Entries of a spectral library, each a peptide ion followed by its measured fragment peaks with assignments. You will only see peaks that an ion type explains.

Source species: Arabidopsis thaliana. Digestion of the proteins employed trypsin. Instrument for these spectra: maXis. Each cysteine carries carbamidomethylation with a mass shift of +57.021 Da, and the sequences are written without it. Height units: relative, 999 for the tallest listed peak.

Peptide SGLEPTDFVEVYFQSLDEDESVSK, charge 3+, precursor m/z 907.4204
<pre>
333.212:199 y3+
387.187:407 b4+
420.242:388 y4+
531.274:156 y5-H2O+
549.285:203 y5+
585.284:442 b6+
664.315:302 y6+
692.316:190 y12++
700.323:204 b7+
823.371:177 y14++
946.450:507 b9+
1021.463:377 y9+
1075.496:193 b10+
1174.556:793 b11+
1236.570:190 y11+
1237.564:235 y11+ 13C
1337.619:999 b12+
1484.685:376 b13+
1546.674:132 y13+
</pre>
Confidence in the match: 99%

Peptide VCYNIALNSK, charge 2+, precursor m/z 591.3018
<pre>
234.146:145 y2+
258.146:113 y5-NH3++
299.171:193 internal NIA
330.181:124 y3-H2O+
348.186:446 y3+
438.144:175 internal CYN
461.268:377 y4+
514.297:999 y5-H2O+
532.309:526 y5+
645.388:156 y6+
759.439:209 y7+
922.498:266 y8+
</pre>
Confidence in the match: 99%

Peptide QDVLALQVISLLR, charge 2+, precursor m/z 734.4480
<pre>
244.092:290 b2+
314.205:213 internal ISL
325.152:233 b3-H2O+
343.161:880 b3+
439.222:216 b4-NH3+
488.318:264 y4+
510.256:270 b5-NH3+
601.402:492 y5+
700.472:271 y6+
725.441:447 parent-H2O++
828.529:603 y7+
941.612:683 y8+
1012.654:930 y9+
1125.737:999 y10+
1224.802:303 y11+
</pre>
Confidence in the match: 99%